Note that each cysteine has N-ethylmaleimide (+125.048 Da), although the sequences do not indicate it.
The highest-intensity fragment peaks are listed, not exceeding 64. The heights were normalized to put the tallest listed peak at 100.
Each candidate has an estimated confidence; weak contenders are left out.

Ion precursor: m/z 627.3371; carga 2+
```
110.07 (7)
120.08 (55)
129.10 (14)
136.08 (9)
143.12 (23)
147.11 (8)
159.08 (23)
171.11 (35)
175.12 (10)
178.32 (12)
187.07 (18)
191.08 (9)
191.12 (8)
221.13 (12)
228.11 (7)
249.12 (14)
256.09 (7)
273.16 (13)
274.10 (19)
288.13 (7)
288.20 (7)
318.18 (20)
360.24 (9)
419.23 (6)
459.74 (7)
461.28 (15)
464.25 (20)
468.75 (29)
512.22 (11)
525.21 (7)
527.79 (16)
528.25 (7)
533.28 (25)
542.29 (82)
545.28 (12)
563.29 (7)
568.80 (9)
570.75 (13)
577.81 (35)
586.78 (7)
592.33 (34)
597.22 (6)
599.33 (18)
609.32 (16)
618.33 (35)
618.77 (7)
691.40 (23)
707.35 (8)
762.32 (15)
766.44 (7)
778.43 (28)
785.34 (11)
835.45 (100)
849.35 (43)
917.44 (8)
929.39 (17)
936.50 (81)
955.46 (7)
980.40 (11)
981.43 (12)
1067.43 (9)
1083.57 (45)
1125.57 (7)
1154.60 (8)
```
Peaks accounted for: 120.08 [Imm-F], 129.10 [y1-H2O], 143.12 [a2], 147.11 [y1], 159.08 [TG internal], 171.11 [b2], 221.13 [FT-CO internal], 249.12 [FT internal], 318.18 [b3], 360.24 [y3], 419.23 [b4], 459.74 [y9-H2O++], 461.28 [y4], 468.75 [y9++], 533.28 [y10-H2O++], 542.29 [y10++], 545.28 [b6-H2O], 568.80 [y11-H2O++], 577.81 [y11++], 592.33 [y5], 618.33 [parent-H2O++], 691.40 [y6], 778.43 [y7], 835.45 [y8], 936.50 [y9], 1083.57 [y10], 1154.60 [y11]
Top hit: VAFTGSVMTGRK, secure
Modifications: none; Molecular formula: C54H92N16O16S; Calculated mass: 1252.6598 Da; Error: -0.1 ppm; Matched intensity: 65%; Cleavages seen: 10 of 11; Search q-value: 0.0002

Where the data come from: Species in the dataset: Yarrowia lipolytica and Rhodotorula toruloides. enzyme=trypsin. MS2 fragmentation method: HCD.